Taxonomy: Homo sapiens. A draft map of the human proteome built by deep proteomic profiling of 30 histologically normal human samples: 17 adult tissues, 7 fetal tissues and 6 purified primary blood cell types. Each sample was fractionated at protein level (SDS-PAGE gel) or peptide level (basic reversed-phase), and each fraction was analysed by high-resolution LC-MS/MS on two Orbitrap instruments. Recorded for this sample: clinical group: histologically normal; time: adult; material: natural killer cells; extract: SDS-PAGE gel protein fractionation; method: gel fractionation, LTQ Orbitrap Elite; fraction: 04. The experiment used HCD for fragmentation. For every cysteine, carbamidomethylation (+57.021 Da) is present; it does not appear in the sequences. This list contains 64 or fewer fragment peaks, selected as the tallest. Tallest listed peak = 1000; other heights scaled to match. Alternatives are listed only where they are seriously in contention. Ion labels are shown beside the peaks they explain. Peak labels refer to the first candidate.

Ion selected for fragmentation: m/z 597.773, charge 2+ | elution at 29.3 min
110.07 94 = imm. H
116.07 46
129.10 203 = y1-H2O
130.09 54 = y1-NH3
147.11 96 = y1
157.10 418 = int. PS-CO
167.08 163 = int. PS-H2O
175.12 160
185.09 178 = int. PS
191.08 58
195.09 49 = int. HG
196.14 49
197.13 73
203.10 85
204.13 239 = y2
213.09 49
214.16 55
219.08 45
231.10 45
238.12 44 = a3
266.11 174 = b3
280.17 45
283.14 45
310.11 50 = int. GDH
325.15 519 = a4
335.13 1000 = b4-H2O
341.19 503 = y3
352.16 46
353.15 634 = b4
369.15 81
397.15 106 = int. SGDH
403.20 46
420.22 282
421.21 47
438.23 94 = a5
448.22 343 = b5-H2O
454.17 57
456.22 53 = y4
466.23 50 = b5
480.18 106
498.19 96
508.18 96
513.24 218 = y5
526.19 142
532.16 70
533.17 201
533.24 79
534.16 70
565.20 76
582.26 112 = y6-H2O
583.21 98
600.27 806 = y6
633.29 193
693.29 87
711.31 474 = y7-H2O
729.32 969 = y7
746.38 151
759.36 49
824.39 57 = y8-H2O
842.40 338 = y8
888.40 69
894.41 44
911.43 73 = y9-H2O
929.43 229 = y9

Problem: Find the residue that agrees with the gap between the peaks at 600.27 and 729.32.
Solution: Here the gap is 129.05, a match for glutamate (E) with its residue mass of 129.04.

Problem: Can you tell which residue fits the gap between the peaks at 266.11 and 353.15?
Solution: That is a gap of 87.04, so it matches serine (S) (residue mass 87.03).

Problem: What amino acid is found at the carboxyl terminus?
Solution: Lysine, written K.

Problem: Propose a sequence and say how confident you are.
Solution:
  (-17.03)-QGPSLESGDHGK (confidence 0.99)